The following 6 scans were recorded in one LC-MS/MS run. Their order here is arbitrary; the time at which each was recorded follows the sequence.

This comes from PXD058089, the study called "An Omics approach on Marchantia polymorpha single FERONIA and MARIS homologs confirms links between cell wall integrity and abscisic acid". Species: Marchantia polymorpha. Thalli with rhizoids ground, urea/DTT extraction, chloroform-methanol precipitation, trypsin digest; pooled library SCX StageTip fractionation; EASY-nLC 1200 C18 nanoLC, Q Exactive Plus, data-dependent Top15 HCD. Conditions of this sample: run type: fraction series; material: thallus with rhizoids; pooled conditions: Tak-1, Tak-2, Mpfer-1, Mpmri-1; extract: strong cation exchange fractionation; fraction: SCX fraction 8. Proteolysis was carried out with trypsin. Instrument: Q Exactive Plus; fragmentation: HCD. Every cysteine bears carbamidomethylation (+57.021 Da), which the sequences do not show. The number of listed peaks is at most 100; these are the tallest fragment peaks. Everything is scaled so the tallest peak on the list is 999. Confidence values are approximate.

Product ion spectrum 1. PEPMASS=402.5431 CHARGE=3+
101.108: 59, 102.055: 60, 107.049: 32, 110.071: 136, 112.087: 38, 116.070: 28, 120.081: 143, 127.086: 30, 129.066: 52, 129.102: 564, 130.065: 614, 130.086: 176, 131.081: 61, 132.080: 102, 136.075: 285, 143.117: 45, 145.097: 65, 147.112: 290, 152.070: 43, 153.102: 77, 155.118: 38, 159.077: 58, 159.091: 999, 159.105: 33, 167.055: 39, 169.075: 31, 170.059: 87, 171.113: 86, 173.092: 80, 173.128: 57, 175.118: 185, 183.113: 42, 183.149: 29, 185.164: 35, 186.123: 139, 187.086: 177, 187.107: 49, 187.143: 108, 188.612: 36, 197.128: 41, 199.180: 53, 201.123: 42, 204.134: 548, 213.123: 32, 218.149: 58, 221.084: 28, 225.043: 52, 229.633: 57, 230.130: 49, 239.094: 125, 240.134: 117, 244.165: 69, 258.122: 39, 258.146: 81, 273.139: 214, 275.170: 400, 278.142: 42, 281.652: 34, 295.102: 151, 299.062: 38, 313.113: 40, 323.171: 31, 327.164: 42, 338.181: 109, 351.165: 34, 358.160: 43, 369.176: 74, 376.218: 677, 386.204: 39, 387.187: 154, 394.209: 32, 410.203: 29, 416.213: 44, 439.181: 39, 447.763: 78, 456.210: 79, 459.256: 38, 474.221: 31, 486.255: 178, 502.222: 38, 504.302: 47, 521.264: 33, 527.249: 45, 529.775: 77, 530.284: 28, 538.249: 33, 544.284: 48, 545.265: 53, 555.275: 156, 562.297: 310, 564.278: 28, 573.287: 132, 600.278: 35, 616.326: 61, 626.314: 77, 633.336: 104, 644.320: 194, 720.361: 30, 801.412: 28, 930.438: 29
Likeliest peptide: KEEVSAWTAGK (high, 99%)
Identified fragments:
* 159.091 = imm. W
* 376.218 = y4
* 129.102 = y1-H2O
* 204.134 = y2
* 275.170 = y3
* 562.297 = y5
* 147.112 = y1
* 273.139 = y5-NH3++
* 644.320 = b6
* 486.255 = b4
* 130.086 = y1-NH3
* 555.275 = b5-H2O
* 387.187 = b3
* 186.123 = y2-H2O
* 573.287 = b5
* 240.134 = b2-H2O
* 633.336 = y6
* 258.146 = b2
* 173.092 = internal-TA
* 626.314 = b6-H2O
* 369.176 = b3-H2O
* 145.097 = internal-TA-CO
* 616.326 = a6
* 131.081 = internal-SA-CO
* 102.055 = imm. E
* 101.108 = a1
* 159.077 = internal-SA
* 545.265 = y5-NH3
* 129.066 = internal-AG
* 230.130 = internal-AW-CO
* 187.107 = y2-NH3
* 544.284 = y5-H2O
* 358.160 = internal-EEV
* 278.142 = b5-H2O++
* 258.122 = internal-AW
* 188.612 = y4++
* 281.652 = y5++
* 720.361 = y7
Eluted at 32.2 min

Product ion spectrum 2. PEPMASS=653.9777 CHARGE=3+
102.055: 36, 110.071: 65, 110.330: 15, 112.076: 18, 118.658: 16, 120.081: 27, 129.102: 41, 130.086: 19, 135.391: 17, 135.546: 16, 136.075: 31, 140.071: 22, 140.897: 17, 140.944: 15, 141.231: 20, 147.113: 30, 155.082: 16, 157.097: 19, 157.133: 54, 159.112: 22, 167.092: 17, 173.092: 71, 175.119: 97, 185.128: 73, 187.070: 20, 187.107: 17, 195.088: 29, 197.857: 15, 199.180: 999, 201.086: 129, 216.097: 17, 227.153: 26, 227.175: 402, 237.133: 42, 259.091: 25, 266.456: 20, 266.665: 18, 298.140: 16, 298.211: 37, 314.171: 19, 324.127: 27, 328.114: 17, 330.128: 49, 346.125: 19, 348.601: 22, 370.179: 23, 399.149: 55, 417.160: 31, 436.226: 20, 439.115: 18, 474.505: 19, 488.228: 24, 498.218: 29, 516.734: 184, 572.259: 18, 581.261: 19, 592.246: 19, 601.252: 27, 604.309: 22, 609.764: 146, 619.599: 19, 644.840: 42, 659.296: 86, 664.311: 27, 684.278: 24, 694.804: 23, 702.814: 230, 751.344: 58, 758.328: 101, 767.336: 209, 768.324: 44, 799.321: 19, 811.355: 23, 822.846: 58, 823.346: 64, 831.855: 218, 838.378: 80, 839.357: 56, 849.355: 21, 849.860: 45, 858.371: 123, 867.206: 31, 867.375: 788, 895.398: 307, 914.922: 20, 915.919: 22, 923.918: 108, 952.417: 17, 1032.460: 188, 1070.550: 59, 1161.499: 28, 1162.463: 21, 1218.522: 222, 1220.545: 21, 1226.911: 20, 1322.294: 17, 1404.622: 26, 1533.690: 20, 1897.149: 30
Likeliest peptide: LLAEESVGEHGSSNNNFR (high, 99%)
Identified fragments:
* 199.180 = a2
* 867.375 = y16++
* 227.175 = b2
* 895.398 = y8
* 702.814 = y13++
* 1218.522 = y11
* 831.855 = y15++
* 767.336 = y14++
* 1032.460 = y9
* 516.734 = y9++
* 609.764 = y11++
* 201.086 = internal-AE
* 858.371 = y16-H2O++
* 923.918 = y17++
* 758.328 = y14-H2O++
* 175.119 = y1
* 659.296 = y12++
* 838.378 = y7
* 185.128 = internal-LA
* 173.092 = internal-AE-CO
* 110.071 = imm. H
* 823.346 = y15-NH3++
* 751.344 = y6
* 822.846 = y15-H2O++
* 157.133 = internal-LA-CO
* 330.128 = internal-AEE
* 129.102 = internal-VG-CO
* 298.211 = b3
* 102.055 = imm. E
* 417.160 = internal-AEES
* 195.088 = internal-HG
* 1161.499 = y10
* 664.311 = y5
* 324.127 = internal-GEH
* 120.081 = imm. F
* 601.252 = y11-NH3++
* 1404.622 = y13
* 259.091 = internal-EE
* 811.355 = b16-NH3++
* 159.112 = internal-SV-CO
* 436.226 = y3
* 914.922 = y17-H2O++
* 187.070 = internal-GE
* 157.097 = internal-VG
* 346.125 = internal-EES
* 314.171 = internal-LAE
* 581.261 = y10++
* 328.114 = internal-EES-H2O
* 167.092 = internal-HG-CO
* 187.107 = internal-SV
Eluted at 47.0 min

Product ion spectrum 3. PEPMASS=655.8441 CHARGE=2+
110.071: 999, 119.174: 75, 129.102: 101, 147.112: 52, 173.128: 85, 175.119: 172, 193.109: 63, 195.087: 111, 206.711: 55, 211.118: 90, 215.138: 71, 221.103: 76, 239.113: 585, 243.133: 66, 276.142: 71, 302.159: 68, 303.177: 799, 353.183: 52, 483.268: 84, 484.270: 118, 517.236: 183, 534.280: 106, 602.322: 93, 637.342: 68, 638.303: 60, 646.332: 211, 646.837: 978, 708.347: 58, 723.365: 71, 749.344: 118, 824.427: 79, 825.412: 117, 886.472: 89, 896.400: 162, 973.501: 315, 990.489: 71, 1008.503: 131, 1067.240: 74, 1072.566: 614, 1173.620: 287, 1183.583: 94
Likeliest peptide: HTVSGNLALDQR (high, 99%)
Identified fragments:
* 110.071 = imm. H
* 646.837 = p-H2O++
* 303.177 = y2
* 1072.566 = y10
* 239.113 = b2
* 973.501 = y9
* 1173.620 = y11
* 175.119 = y1
* 1008.503 = b10
* 602.322 = y5
* 211.118 = a2
* 886.472 = y8
* 221.103 = b2-H2O
* 990.489 = b10-H2O
Eluted at 34.7 min

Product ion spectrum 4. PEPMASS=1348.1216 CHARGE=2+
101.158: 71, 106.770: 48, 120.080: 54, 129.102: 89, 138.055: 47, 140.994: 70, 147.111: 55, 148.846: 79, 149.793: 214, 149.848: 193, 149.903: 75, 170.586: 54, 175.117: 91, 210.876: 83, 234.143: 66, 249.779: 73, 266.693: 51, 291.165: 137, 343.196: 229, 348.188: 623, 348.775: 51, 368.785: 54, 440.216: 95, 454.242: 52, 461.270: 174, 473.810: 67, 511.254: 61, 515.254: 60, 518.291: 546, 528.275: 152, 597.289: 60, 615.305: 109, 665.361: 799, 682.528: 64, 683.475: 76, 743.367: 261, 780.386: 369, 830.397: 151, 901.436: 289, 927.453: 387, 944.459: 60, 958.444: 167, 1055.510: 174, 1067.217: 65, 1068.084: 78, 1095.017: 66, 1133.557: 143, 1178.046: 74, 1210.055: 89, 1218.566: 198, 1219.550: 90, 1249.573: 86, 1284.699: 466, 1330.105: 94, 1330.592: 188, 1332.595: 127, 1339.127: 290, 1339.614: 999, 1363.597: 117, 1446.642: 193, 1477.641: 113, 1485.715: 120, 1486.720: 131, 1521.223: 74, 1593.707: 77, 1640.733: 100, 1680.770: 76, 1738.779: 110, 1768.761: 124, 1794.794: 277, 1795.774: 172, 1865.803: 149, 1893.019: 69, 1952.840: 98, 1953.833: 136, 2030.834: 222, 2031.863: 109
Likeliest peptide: KVDNASQSAGGSFNNYQFDFGLGGSK (high, 99%)
Identified fragments:
* 1339.614 = p-NH3++
* 665.361 = y7
* 348.188 = y4
* 518.291 = y6
* 927.453 = y9
* 780.386 = y8
* 1339.127 = p-H2O++
* 901.436 = b9
* 1794.794 = y17
* 743.367 = b7
* 343.196 = b3
* 2030.834 = b19
* 1218.566 = y11
* 1446.642 = y13
* 1055.510 = y10
* 461.270 = y5
* 958.444 = b10
* 528.275 = b5
* 830.397 = b8
* 1865.803 = y18
* 291.165 = y3
* 1953.833 = y19 iso1
* 1332.595 = y12
* 1768.761 = b17
* 1363.597 = b14
* 1477.641 = b15
* 615.305 = b6
* 1640.733 = b16
* 1952.840 = y19
* 440.216 = b4-NH3
* 129.102 = y1-H2O
* 1249.573 = b13
* 1593.707 = y14
* 1680.770 = y15
* 234.143 = y2
* 511.254 = b5-NH3
* 597.289 = b6-H2O
* 147.111 = y1
* 120.080 = imm. F
Eluted at 80.0 min

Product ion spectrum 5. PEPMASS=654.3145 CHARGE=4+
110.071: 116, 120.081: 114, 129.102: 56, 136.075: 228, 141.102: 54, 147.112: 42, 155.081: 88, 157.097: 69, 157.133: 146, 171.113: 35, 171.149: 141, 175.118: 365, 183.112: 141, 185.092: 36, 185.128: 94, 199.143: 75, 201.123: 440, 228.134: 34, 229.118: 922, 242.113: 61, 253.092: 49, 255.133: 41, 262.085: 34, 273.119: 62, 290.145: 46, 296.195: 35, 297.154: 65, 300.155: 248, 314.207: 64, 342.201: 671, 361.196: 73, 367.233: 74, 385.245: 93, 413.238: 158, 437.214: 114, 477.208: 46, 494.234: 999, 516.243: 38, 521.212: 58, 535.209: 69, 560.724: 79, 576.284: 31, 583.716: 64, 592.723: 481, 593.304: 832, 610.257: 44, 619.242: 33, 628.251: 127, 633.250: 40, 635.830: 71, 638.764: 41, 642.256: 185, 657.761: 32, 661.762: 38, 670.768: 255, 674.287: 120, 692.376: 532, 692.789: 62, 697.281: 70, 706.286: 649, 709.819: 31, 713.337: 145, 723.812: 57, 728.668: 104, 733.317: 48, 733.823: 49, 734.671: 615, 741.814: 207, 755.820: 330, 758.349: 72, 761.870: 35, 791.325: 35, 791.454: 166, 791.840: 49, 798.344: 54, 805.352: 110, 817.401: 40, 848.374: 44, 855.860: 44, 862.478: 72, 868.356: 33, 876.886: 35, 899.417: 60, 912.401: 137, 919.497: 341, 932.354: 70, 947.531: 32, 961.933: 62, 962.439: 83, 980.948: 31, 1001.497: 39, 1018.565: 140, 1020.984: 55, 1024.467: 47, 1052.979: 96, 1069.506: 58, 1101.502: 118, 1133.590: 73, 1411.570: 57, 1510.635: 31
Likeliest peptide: IDLAPGSYM[Oxidation]QHDHDVGAVVVGFDR (high, 99%)
Identified fragments:
* 494.234 = y4
* 229.118 = b2
* 593.304 = y5
* 342.201 = b3
* 734.671 = y20+++
* 692.376 = y6
* 201.123 = a2
* 175.118 = y1
* 919.497 = y9
* 300.155 = internal-DLA
* 136.075 = imm. Y
* 413.238 = b4
* 157.133 = internal-LA-CO
* 171.149 = internal-VV-CO
* 1018.565 = y10
* 912.401 = b17++
* 1101.502 = y20++
* 110.071 = imm. H
* 437.214 = y3
* 120.081 = imm. F
* 1052.979 = y19++
* 185.128 = internal-LA
* 385.245 = a4
* 155.081 = internal-PG
* 962.439 = b18++ iso1
* 199.143 = internal-VV
* 1133.590 = y11
* 758.349 = y21+++
* 862.478 = y8
* 635.830 = y12++
* 157.097 = internal-VG
* 297.154 = y5++
* 314.207 = a3
* 273.119 = y2-NH3
* 961.933 = b18++
* 242.113 = internal-PGS
* 899.417 = y16++
* 1069.506 = y20-CH4SO++
* 129.102 = internal-VG-CO
* 1020.984 = y19-CH4SO++
* 253.092 = internal-HD
* 1024.467 = y18++
* 290.145 = y2
* 477.208 = y4-NH3
* 848.374 = b15++
* 817.401 = b8
* 876.886 = b16++
* 171.113 = internal-AV
* 761.870 = y14++
* 228.134 = internal-VGA
* 980.948 = y17++
Eluted at 78.7 min

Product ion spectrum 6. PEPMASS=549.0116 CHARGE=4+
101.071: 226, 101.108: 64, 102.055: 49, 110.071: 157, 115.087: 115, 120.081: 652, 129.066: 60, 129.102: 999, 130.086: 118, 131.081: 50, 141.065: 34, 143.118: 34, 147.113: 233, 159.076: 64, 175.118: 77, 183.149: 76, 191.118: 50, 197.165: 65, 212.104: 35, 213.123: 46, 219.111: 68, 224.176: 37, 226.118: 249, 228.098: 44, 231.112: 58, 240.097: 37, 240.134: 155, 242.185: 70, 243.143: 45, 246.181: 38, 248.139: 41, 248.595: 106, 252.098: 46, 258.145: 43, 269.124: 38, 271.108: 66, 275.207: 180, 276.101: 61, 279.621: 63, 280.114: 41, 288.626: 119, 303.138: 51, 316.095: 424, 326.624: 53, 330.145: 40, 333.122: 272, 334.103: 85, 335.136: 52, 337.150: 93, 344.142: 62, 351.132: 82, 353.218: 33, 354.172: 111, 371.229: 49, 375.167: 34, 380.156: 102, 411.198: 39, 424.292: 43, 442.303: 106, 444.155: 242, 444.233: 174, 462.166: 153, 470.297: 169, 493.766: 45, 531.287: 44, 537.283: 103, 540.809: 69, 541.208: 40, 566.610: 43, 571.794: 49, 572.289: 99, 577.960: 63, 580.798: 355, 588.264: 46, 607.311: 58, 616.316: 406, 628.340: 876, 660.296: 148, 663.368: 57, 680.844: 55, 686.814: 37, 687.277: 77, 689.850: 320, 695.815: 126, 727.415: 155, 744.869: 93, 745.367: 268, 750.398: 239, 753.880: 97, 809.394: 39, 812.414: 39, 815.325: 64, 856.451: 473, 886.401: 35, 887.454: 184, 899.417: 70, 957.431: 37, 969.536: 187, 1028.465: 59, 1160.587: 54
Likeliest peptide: EGM[Oxidation]QPQQFASSVHSSATEKK (high, 99%)
Identified fragments:
* 129.102 = y1-H2O
* 120.081 = imm. F
* 316.095 = b3-H2O
* 616.316 = y12++
* 580.798 = y11++
* 689.850 = y13++
* 333.122 = internal-GM[Oxidation]Q
* 745.367 = y14-NH3++
* 226.118 = internal-QP
* 444.155 = b4-H2O
* 750.398 = y7
* 147.113 = y1
* 101.071 = imm. Q
* 887.454 = y8
* 275.207 = y2
* 444.233 = y8++
* 110.071 = imm. H
* 240.134 = internal-EK-H2O
* 462.166 = b4
* 130.086 = y1-NH3
* 537.283 = y10++
* 572.289 = y11-NH3++
* 753.880 = y14++
* 744.869 = y14-H2O++
* 334.103 = b3
* 687.277 = b6
* 219.111 = internal-FA
* 101.108 = imm. K
* 159.076 = a2
* 577.960 = y16+++
* 276.101 = internal-M[Oxidation]Q
* 607.311 = y12-H2O++
* 663.368 = y6
* 680.844 = y13-H2O++
* 1160.587 = y11
* 191.118 = internal-FA-CO
* 102.055 = a1
* 571.794 = y11-H2O++
* 493.766 = y9++
* 258.145 = internal-EK
* 541.208 = b5-H2O
* 411.198 = internal-SSVH
* 809.394 = y15-NH3++
Eluted at 36.1 min